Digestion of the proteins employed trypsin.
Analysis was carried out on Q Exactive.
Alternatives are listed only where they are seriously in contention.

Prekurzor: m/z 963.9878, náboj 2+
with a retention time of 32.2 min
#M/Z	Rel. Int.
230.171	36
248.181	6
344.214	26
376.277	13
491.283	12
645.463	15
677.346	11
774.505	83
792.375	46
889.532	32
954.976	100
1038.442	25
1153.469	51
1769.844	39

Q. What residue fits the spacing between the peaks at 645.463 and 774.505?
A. The spacing of 129.042 matches glutamate (E), whose residue mass is 129.043.

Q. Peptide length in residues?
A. It contains 12 residues.

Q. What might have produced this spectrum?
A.
1. (tmt)-NFGEDMDDERLK(tmt) (very high, 99%)

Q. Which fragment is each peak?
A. 954.976 precursor-H2O++, 774.505 y4, 1153.469 b8, 792.375 b5, 230.171 tag ion, 889.532 y5, 344.214 b1, 1038.442 b7, 645.463 y3, 376.277 y1, 491.283 b2, 677.346 b4

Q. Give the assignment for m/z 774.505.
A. m/z 774.505 is assigned as y4, that is, the last 4 residues (ERLK), charge 1+.

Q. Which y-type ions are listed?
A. y1, y3, y4 and y5.